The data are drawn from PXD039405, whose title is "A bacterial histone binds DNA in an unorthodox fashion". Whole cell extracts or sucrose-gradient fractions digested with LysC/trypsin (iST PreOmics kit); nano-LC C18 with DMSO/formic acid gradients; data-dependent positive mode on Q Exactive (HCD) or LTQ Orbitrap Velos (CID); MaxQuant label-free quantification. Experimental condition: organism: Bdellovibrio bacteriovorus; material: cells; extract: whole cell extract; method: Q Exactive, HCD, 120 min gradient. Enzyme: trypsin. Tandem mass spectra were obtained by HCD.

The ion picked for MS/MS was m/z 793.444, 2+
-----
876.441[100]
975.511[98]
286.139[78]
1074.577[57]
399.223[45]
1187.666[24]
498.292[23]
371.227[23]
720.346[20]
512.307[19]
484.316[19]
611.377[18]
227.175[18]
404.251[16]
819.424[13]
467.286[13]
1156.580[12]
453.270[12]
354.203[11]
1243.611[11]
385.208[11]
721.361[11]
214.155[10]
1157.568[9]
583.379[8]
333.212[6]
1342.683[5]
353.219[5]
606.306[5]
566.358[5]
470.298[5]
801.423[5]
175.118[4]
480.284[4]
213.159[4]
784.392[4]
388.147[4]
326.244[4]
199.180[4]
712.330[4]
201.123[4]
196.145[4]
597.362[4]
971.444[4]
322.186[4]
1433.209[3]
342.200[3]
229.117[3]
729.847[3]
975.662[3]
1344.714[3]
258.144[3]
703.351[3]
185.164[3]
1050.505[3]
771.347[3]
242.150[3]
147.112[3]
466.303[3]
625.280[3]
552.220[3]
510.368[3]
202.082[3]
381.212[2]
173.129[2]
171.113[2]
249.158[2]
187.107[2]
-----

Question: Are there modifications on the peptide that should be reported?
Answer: Nope.

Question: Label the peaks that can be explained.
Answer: y9+ (876.441) | y10+ (975.511) | b3+ (286.139) | y11+ (1074.577) | b4+ (399.223) | y12+ (1187.666) | a4+ (371.227) | y7+ (720.346) | b5+ (512.307) | a5+ (484.316) | b6+ (611.377) | int. LL (227.175) | y4+ (404.251) | y8+ (819.424) | a6+ (583.379) | y3+ (333.212) | y6+ (606.306) | y8-H2O+ (801.423) | int. LV (213.159) | int. NSDA (388.147) | int. LLV (326.244) | int. LL-CO (199.180) | int. DL-CO (201.123) | int. DLL (342.200) | int. DL (229.117) | a3+ (258.144) | int. LV-CO (185.164) | y1+ (147.112) | int. NS (202.082) | b4-H2O+ (381.212) | b2+ (171.113) | int. SV (187.107)

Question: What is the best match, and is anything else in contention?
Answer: LGDLLVVGVNSDASVK, 99%

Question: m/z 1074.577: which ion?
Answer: m/z 1074.577 is assigned as y11+, that is, the last 11 residues (VVGVNSDASVK), charge 1+.

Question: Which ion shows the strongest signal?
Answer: That peak, m/z 876.441, is y9+: the last 9 residues (GVNSDASVK), charge 1+.

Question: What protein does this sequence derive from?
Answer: D-glycero-beta-D-manno-heptose 1-phosphate adenylyltransferase (B9G79_03045, A0A1Z3N568, Bdellovibrio bacteriovorus), residues 48 to 63.

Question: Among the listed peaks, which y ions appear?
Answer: y1, y3, y4, y6, y7, y8, y9, y10, y11 and y12.